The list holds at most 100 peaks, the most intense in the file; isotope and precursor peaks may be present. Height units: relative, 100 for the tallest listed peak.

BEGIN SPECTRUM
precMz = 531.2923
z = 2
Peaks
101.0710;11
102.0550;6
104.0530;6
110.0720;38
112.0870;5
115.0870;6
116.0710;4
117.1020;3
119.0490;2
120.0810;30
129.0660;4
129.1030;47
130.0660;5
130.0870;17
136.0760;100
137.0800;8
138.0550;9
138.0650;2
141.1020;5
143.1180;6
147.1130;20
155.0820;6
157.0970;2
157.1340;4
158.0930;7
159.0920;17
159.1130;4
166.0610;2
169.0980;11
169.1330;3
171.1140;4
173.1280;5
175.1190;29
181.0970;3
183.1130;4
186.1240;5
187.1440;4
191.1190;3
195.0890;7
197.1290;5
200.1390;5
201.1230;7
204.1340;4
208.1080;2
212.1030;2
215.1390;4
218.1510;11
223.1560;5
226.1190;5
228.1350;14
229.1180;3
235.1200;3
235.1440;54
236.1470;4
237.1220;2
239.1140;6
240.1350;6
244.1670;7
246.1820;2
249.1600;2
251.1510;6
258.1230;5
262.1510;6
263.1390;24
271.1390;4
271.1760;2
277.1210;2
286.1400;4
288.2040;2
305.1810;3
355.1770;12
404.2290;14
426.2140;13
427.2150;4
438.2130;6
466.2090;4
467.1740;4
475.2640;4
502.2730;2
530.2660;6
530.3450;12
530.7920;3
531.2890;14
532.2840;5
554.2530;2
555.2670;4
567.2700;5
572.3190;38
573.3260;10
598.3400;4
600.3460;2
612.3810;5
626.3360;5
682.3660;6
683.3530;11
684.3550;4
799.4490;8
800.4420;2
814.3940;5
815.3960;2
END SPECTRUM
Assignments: 147.1130 (y1), 218.1510 (y2), 404.2290 (y3), 475.2640 (y4), 572.3190 (y5), 799.4490 (y7), 263.1390 (b2), 129.1030 (y1-H2O), 130.0870 (y1-NH3), 200.1390 (y2-H2O), 201.1230 (y2-NH3), 683.3530 (y6-NH3), 235.1440 (a2), 531.2890 (p^2), 355.1770 (internal PAW), 426.2140 (internal PAWA), 101.0710 (imm(Q)), 136.0760 (imm(Y)), 159.0920 (imm(W)), 137.0800 (imm(Y)+i), 236.1470 (a2+i), 427.2150 (internal PAWA+i), 573.3260 (y5+i), 684.3550 (y6-NH3+i)
ID: VYVQPAWAK
Est. probability: 99%
Share of listed intensity explained: 52% | Backbone bonds with an ion: 6 of 8 | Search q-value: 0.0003 | From protein: Pre-mRNA-splicing factor (NCU07866, Q7SBU3) | Position in protein: 950-958 | Observed mass: 1060.570 Da | Residues whose order the peaks leave open: V1-Y2, V3-Q4

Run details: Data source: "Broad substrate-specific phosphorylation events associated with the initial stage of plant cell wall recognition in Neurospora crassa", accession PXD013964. The sample analysed here came from Neurospora crassa. Proteolytic enzyme: trypsin. Source instrument: Q Exactive.